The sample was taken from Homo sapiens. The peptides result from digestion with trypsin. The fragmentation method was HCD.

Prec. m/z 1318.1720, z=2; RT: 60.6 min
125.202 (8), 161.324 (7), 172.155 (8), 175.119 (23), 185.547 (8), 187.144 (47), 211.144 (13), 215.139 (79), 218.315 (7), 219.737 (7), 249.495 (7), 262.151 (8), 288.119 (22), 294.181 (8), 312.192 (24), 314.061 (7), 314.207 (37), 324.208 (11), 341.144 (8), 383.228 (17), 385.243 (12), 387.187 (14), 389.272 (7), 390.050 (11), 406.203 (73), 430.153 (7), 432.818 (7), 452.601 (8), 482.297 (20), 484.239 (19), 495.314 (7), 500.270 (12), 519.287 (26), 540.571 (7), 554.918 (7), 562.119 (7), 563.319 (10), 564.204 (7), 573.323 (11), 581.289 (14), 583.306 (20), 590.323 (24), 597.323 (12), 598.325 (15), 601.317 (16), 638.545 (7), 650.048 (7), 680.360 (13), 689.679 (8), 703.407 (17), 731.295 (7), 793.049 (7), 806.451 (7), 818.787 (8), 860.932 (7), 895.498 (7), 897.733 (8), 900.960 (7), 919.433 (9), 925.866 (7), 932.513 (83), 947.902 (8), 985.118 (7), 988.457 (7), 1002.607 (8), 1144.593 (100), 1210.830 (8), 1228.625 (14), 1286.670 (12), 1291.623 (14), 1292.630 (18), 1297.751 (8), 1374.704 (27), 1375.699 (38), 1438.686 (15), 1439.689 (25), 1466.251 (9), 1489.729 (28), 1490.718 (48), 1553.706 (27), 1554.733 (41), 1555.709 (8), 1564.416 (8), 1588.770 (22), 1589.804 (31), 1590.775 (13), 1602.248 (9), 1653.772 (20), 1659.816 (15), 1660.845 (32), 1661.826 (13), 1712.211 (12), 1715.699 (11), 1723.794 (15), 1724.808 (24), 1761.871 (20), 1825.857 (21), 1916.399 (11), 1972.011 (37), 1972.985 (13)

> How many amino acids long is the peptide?
The peptide has 26 residues.

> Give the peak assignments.
175.119  y1 +R
262.151  y2 +S
406.203  y4 +GS
519.287  y5 +I
590.323  y6 +A
703.407  y7 +L
932.513  y10 +GAT
1144.593  y12 +PD
1291.623  y13 +M(+15.99)
1438.686  y14 +F
215.139  b2 +TL
314.207  b3 +V
385.243  b4 +A
500.270  b5 +D
601.317  b6 +T
1374.704  y14-CH4SO
1489.729  y15-CH4SO
583.306  b6-H2O
680.360  b7-H2O
187.144  a2
573.323  a6
288.119  int. ADT
294.181  int. TPL-H2O
312.192  int. TPL
341.144  int. PDGA
383.228  int. PLTA
387.187  int. VADT
482.297  int. PLTAV
597.323  int. PLTAVD
1292.630  y13 isotope
1375.699  y14-CH4SO isotope
1439.689  y14 isotope

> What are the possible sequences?
TLVADTPLTAVDFM(+15.99)PDGATLAIGSSR - 99%

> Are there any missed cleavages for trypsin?
Count: 0.

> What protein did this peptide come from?
Protein NEDD1 (NEDD1, Q8NHV4), residues 244 to 269.

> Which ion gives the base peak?
Ion y12 is the peak at m/z 1144.593: the last 12 residues (PDGATLAIGSSR), charge 1+.